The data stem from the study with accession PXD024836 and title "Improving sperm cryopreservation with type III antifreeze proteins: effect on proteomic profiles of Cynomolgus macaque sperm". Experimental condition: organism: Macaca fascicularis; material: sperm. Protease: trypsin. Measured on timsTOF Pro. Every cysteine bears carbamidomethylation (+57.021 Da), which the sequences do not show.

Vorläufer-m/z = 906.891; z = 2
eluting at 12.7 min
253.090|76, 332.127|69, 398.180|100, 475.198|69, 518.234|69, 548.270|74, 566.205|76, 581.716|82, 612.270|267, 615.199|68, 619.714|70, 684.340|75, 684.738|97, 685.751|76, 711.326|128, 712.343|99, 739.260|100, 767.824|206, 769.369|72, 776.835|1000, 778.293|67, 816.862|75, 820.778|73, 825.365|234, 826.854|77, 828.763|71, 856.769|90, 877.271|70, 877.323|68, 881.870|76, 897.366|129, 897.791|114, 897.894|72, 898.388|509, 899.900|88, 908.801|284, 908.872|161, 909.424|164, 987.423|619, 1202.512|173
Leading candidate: YPHDVVN[Deamidated]HLSCDEAR (prob. 40%)
Precursor neutral mass: 1811.767 Da
Assignments:
253.090|76 "int. HD", 332.127|69 "?", 398.180|100 "b3", 475.198|69 "?", 518.234|69 "?", 548.270|74 "?", 566.205|76 "?", 581.716|82 "?", 612.270|267 "b5", 615.199|68 "?", 619.714|70 "?", 684.340|75 "?", 684.738|97 "?", 685.751|76 "?", 711.326|128 "?", 712.343|99 "?", 739.260|100 "?", 767.824|206 "?", 769.369|72 "?", 776.835|1000 "y13(2+)", 778.293|67 "?", 816.862|75 "?", 820.778|73 "?", 825.365|234 "y14(2+)", 826.854|77 "?", 828.763|71 "?", 856.769|90 "?", 877.271|70 "?", 877.323|68 "?", 881.870|76 "?", 897.366|129 "?", 897.791|114 "?", 897.894|72 "precursor-H2O(2+)", 898.388|509 "precursor-NH3(2+)", 899.900|88 "?", 908.801|284 "?", 908.872|161 "?", 909.424|164 "?", 987.423|619 "y8", 1202.512|173 "?"